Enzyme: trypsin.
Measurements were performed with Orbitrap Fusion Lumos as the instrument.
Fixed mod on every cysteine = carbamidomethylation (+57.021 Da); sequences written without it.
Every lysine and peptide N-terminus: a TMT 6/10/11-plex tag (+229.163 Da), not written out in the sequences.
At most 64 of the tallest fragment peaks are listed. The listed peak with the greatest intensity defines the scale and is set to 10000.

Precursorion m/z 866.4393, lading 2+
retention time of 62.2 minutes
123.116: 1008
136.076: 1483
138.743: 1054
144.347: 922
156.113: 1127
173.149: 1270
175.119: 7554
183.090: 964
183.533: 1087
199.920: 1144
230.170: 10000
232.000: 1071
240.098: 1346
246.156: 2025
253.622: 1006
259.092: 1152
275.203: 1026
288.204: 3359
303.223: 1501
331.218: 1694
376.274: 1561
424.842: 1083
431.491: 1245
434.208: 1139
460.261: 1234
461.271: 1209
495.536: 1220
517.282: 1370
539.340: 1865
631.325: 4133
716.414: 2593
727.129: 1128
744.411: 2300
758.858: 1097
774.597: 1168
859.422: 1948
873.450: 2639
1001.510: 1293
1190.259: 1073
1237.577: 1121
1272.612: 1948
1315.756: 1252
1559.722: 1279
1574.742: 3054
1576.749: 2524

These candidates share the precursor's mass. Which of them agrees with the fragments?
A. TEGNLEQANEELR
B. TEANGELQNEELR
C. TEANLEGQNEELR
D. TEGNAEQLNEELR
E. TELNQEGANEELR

Answer: A
Totals of matched b and y ions: 11 for A, 5 for B, 5 for C, 7 for D and 6 for E.

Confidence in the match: 0.99
Peaks accounted for: y1+ (175.119), y2+ (288.204), y7+ (859.422), y11+ (1272.612), b1+ (331.218), b2+ (460.261), b3+ (517.282), b4+ (631.325), b5+ (744.411), b6+ (873.450), b7+ (1001.510), a1+ (303.223), a5+ (716.414), tag ion (230.170)